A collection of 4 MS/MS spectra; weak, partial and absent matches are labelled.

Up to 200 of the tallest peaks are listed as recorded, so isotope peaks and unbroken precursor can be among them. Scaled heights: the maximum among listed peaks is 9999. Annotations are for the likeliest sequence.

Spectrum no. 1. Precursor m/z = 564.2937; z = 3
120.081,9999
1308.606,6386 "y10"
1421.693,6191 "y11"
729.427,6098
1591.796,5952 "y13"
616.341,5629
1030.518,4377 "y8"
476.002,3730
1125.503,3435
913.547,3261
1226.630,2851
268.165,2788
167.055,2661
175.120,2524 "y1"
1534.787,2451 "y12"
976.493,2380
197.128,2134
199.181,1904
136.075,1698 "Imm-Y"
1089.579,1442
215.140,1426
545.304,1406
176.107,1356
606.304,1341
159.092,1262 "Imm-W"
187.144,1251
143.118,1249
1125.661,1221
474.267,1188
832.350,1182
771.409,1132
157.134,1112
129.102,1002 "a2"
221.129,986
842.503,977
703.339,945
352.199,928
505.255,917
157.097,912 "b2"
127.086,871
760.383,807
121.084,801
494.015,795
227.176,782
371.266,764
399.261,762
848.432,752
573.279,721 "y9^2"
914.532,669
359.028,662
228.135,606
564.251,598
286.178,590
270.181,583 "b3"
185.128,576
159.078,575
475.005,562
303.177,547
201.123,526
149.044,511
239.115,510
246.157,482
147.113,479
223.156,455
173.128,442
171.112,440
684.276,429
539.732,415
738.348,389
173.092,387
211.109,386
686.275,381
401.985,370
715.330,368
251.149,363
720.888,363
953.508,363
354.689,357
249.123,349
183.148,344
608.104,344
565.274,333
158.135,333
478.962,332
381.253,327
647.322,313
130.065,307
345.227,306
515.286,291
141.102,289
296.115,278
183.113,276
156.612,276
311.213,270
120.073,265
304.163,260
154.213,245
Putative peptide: VGLLYDWQAEANRR (55%); something else (45%)

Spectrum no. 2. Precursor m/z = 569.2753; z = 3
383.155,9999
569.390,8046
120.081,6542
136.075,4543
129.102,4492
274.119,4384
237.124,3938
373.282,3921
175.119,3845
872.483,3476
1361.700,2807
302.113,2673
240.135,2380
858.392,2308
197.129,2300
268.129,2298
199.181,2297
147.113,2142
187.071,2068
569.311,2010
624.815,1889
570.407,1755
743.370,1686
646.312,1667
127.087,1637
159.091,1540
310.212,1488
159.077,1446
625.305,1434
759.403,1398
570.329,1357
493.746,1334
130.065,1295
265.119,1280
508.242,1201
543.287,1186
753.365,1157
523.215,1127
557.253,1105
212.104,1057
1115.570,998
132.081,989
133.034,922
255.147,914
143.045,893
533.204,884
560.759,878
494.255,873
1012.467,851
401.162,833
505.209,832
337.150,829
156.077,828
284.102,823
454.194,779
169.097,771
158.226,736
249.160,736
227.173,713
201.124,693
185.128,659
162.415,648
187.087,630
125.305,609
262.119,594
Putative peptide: unknown

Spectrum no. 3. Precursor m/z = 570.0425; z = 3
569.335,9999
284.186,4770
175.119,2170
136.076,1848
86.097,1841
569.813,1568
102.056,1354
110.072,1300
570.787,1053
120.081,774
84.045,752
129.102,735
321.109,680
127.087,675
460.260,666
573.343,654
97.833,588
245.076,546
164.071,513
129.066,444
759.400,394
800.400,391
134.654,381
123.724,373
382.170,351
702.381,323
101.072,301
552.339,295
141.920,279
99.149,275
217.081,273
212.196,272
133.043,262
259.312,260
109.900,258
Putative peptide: unidentified

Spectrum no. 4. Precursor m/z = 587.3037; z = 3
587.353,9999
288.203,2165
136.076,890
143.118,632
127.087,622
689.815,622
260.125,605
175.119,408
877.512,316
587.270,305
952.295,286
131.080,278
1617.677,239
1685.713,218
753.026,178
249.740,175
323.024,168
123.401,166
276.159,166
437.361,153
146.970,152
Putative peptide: unassigned

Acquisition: The biological source of the sample is Pseudomonas aeruginosa BWHPSA046. Digested with trypsin. Instrument | Q Exactive Plus. Note that fragments of known charge are reported as if singly charged.